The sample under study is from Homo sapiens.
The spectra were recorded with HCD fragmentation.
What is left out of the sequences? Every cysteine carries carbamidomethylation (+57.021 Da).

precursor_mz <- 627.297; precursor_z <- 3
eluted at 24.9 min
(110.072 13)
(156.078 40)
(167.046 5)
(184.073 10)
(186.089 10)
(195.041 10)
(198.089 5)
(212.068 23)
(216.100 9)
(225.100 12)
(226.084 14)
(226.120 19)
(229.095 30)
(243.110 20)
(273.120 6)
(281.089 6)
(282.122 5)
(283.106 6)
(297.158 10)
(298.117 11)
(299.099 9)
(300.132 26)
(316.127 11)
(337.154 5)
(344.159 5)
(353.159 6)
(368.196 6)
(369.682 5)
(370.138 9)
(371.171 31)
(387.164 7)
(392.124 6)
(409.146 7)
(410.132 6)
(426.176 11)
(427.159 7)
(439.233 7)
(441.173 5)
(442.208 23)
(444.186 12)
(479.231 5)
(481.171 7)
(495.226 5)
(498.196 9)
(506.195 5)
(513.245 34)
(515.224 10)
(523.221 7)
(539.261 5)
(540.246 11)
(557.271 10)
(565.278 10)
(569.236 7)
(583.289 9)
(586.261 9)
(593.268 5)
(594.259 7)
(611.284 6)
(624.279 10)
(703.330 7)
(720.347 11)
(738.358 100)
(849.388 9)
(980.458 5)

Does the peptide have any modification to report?
No reportable modification.

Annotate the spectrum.
- 156.078: y1
- 243.110: y2
- 300.132: y3
- 371.171: y4
- 186.089: y4^2+
- 442.208: y5
- 513.245: y6
- 738.358: y8
- 369.682: y8^2+
- 980.458: y10
- 229.095: b2
- 316.127: b3
- 444.186: b4
- 557.271: b5
- 225.100: y2-H2O
- 282.122: y3-H2O
- 353.159: y4-H2O
- 624.279: y7-NH3
- 720.347: y8-H2O
- 849.388: y9-NH3
- 212.068: b2-NH3
- 298.117: b3-H2O
- 299.099: b3-NH3
- 426.176: b4-H2O
- 427.159: b4-NH3
- 539.261: b5-H2O
- 540.246: b5-NH3
- 611.284: b6-NH3
- 198.089: internal SQ-H2O
- 216.100: internal SQ
- 226.120: internal QP
- 273.120: internal SGQ
- 297.158: internal PQA
- 344.159: internal ASGQ
- 368.196: internal PQAA
- 387.164: internal SGQN
- 439.233: internal PQAAA
- 110.072: immonium H

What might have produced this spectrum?
NNSQIASGQNQPQAAAGSH
Confidence: near certain, 99%
Could also be: none

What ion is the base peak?
The ion y8 accounts for m/z 738.358: the last 8 residues (PQAAAGSH), charge 1+.